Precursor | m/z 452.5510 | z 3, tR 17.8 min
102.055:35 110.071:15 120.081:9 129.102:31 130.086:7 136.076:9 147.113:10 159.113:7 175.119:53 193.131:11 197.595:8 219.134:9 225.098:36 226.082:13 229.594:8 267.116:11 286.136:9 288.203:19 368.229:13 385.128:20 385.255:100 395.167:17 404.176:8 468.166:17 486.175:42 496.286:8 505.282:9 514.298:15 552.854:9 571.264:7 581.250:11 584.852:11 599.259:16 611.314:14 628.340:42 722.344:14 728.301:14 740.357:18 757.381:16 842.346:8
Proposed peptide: SHC[Carbamidomethyl]TLENEPLR, probability 0.99
Modifications: carbamidomethylation on C3 | Backbone bonds with an ion: 9 of 10 | Protein match: C-type lectin domain family 14 member A (CLEC14A, Q86T13) | Order not fixed by the main ion series: S1-H2
Marked peaks: E immonium (102.055), H immonium (110.071), y1 (175.119), y3^2 (193.131), b2 (225.098), y2 (288.203), y3-NH3 (368.229), b3 (385.128), y3 (385.255), b4-H2O (468.166), b4 (486.175), y4-H2O (496.286), y4 (514.298), a5 (571.264), b5-H2O (581.250), b5 (599.259), y5-NH3 (611.314), y5 (628.340), b6 (728.301), y6-NH3 (740.357), y6 (757.381), b7 (842.346)

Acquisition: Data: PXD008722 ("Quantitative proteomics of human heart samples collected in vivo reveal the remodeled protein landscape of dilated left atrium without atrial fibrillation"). Source organism: Homo sapiens. Sample conditions: material: right atrium biopsy; clinical group: mitral valve regurgitation; fraction: 12. Digestion: trypsin. MS2 spectra: HCD, acquired on Q Exactive.